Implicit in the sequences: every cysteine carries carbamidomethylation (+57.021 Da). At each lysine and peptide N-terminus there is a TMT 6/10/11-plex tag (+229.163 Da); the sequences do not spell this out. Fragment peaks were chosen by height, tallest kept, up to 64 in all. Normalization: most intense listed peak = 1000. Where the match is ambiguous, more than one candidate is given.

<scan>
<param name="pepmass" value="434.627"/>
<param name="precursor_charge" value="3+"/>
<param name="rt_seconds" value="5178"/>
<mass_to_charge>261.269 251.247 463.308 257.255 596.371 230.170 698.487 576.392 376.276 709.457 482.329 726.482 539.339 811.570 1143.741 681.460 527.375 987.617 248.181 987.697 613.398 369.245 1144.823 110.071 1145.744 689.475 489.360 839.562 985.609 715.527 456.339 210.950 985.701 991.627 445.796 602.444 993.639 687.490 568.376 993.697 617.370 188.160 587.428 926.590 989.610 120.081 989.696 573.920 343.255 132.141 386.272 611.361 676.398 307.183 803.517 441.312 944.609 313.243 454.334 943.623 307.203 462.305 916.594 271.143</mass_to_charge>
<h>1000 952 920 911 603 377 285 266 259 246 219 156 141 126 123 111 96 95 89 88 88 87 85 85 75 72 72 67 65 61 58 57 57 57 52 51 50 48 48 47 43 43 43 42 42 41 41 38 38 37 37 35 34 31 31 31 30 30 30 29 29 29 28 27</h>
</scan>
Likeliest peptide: RINLISK
Certainty: very high
Elemental formula: C53[13C]8H110N14[15N]2O14 | Cleavages seen: 6 of 6 | Precursor neutral mass: 1300.859 Da | Order not shown by the fragments: none
Peaks accounted for:
y1	376.276
y2	463.308
y3	576.392
y4	689.475
y5	803.517
y6	916.594
b1	386.272
b3	613.398
b3^2	307.203
b4	726.482
b5	839.562
b6	926.590
b2-17	482.329
b3-17	596.371
b4-17	709.457
a4	698.487
a5	811.570
tag ion	230.170

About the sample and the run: The analysed material came from Mytilus galloprovincialis. Conditions of this sample: run type: fraction series; material: gills; mixed conditions: control, solvent control (acetone) and TDCPP 10 µg/L at 7 and 28 days; extract: high pH reversed-phase peptide fraction; fraction: fraction 8. The enzyme used for digestion was trypsin. Instrument: LTQ Orbitrap Elite.